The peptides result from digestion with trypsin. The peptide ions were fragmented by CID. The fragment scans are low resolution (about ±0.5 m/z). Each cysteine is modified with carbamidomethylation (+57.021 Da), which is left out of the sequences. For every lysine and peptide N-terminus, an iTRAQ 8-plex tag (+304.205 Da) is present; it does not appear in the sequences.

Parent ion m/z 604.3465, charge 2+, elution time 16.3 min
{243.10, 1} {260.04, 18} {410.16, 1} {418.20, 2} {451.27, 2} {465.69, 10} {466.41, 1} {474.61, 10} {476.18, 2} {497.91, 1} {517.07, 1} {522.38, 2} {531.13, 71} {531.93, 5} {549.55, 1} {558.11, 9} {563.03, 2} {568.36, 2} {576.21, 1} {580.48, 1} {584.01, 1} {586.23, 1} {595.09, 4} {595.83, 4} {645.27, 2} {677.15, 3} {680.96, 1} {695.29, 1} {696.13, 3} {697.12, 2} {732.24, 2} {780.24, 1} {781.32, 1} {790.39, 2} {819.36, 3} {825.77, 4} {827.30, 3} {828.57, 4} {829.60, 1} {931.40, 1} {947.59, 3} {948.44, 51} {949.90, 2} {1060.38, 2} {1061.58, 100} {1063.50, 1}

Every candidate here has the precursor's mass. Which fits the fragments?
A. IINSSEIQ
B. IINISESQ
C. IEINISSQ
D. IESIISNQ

Option A, IINSSEIQ.

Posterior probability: 0.99
Interpreted peaks:
- y2, 260.04
- b2, 531.13
- prec-H2O^2, 595.09
- y6, 677.15
- y7, 790.39
- b5, 819.36
- b6, 948.44
- b7, 1061.58